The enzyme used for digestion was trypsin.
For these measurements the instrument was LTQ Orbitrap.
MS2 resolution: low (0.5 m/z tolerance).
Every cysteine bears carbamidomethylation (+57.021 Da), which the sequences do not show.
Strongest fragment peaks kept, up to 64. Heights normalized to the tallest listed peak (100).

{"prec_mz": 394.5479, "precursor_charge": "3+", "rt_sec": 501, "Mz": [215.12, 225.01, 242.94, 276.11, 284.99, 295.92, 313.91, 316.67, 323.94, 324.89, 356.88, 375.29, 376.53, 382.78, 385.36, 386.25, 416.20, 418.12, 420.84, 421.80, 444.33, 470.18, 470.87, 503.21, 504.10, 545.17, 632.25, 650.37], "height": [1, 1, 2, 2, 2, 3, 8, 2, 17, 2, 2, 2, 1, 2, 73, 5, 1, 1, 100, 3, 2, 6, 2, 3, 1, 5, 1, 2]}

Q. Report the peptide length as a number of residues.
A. 11 residues in total.

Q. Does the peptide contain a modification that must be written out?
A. No, there is none to report.

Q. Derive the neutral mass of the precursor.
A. Evaluating 3 × (m/z − 1.00728) gives 1180.622 Da.

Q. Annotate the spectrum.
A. {"242.94": "b2", "313.91": "y9^3", "323.94": "b3-18", "385.36": "y7^2", "420.84": "y8^2"}

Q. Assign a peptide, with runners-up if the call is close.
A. ELVAGHEAVTR
How sure: 99%
Close rivals: none found

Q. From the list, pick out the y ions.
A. y7, y8 and y9.